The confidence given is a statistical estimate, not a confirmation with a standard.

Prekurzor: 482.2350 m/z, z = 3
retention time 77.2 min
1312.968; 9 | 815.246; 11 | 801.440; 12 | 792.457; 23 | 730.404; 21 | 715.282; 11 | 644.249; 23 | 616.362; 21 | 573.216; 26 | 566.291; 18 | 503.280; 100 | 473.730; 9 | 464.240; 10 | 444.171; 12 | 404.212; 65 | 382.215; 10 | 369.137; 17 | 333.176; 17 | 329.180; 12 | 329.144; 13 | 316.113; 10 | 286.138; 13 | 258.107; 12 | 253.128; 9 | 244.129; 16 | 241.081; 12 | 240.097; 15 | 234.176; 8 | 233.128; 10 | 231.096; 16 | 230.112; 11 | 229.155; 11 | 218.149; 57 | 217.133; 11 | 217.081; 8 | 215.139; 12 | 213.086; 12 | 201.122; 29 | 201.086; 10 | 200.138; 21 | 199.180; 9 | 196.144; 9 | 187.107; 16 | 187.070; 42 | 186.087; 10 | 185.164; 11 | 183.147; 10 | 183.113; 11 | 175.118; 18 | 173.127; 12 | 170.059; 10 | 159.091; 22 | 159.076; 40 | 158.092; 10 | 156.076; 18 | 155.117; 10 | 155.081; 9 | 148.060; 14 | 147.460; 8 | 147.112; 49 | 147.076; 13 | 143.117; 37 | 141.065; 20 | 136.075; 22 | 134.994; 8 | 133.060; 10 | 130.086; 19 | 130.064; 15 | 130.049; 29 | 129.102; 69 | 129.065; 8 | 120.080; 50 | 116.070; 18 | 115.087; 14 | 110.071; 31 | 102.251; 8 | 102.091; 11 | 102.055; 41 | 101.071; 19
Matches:
1. DAEQEAANIVADAK (confidence 0.99)
Chemical formula: C59H97N17O25 | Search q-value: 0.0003 | Protein match: ATPase (GXM18_12065, A0ABX6J7V3) | Observed mass: 1443.683 Da | Residues whose order the peaks leave open: D1-A2
Peak assignments:
m/z 101.071: immonium Q
m/z 102.055: immonium E
m/z 129.102: y1-18
m/z 130.086: y1-17
m/z 147.112: y1
m/z 159.076: a2
m/z 187.070: b2
m/z 200.138: y2-18
m/z 201.122: y2-17
m/z 218.149: y2
m/z 258.107: internal-ADA
m/z 286.138: internal-VAD
m/z 316.113: b3
m/z 329.144: internal-AEQ
m/z 333.176: y3
m/z 404.212: y4
m/z 444.171: b4
m/z 503.280: y5
m/z 573.216: b5
m/z 616.362: y6
m/z 644.249: b6
m/z 715.282: b7
m/z 730.404: y7
m/z 801.440: y8

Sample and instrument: Sample: Blautia producta ATCC 27340 = DSM 2950. Sample details: strain: DSM 2950; genome: CP039126; material: cells; time: exponential phase; medium: YCFA; extract: low-molecular-weight fraction, basic depletion (ACN/TEAB). The digesting enzyme was trypsin. Precursor fragmentation: HCD.